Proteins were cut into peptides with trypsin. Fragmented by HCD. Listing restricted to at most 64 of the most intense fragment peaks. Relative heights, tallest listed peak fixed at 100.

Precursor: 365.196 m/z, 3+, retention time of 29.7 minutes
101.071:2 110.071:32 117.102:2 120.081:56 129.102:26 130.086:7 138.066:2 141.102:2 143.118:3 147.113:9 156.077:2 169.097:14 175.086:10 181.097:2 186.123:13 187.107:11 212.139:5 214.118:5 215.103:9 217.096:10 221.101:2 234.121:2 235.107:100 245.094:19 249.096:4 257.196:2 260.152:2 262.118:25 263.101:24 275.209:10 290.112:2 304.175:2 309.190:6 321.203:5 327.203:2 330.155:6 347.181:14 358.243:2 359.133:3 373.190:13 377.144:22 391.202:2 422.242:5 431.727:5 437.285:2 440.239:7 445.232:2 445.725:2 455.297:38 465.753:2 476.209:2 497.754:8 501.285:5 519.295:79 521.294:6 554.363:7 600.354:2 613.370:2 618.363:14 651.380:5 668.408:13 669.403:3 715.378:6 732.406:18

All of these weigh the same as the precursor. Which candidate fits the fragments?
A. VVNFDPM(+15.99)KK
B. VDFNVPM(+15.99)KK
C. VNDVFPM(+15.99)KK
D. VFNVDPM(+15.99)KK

Answer: B

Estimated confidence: 99%
Fragment annotation: 120.081 (imm. F); 129.102 (y1-H2O); 130.086 (y1-NH3); 147.113 (y1); 187.107 (a2); 215.103 (b2); 257.196 (y2-H2O); 260.152 (y4²⁺); 275.209 (y2); 358.243 (y3-CH4SO); 373.190 (internal PM(+15.99)K); 377.144 (internal DFN); 422.242 (y3); 431.727 (y7-NH3²⁺); 440.239 (y7²⁺); 455.297 (y4-CH4SO); 465.753 (y8-CH4SO²⁺); 476.209 (b4); 497.754 (y8²⁺); 501.285 (y4-H2O); 519.295 (y4); 554.363 (y5-CH4SO); 618.363 (y5); 668.408 (y6-CH4SO); 715.378 (y6-NH3); 732.406 (y6)